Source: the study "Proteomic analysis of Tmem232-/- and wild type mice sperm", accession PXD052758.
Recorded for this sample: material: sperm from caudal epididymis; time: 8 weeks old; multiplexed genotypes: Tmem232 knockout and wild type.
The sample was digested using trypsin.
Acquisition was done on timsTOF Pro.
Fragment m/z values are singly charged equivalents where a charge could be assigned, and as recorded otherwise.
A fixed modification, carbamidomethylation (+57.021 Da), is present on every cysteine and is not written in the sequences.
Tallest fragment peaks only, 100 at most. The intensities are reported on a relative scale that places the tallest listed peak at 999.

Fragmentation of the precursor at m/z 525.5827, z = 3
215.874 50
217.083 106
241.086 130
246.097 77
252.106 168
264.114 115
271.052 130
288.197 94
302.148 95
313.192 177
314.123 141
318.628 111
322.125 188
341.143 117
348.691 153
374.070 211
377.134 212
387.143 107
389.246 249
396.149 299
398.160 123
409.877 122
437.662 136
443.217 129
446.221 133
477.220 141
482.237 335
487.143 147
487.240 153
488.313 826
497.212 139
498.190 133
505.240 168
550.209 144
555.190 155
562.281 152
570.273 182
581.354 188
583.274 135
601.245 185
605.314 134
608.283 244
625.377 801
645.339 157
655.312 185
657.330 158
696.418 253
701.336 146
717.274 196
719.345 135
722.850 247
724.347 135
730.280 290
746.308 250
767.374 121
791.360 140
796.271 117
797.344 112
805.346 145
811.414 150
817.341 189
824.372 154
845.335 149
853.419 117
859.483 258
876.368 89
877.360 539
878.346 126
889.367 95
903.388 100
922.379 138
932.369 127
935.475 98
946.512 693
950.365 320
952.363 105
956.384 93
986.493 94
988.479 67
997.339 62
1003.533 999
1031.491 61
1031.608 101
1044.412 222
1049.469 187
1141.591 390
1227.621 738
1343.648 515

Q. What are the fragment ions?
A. 288.197 is y2 +IR; 389.246 is y3 +T; 488.313 is y4 +V; 625.377 is y5 +H; 313.192 is y5++; 696.418 is y6 +A; 859.483 is y7 +Y; 946.512 is y8 +S; 1003.533 is y9 +G; 1227.621 is y11 +SH; 409.877 is y11+++; 950.365 is b9; 986.493 is y9-NH3; 562.281 is y10-NH3++; 605.314 is y11-H2O++; 932.369 is b9-H2O

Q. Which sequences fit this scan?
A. MTDSHGSYAHVTIR
Certainty: 99%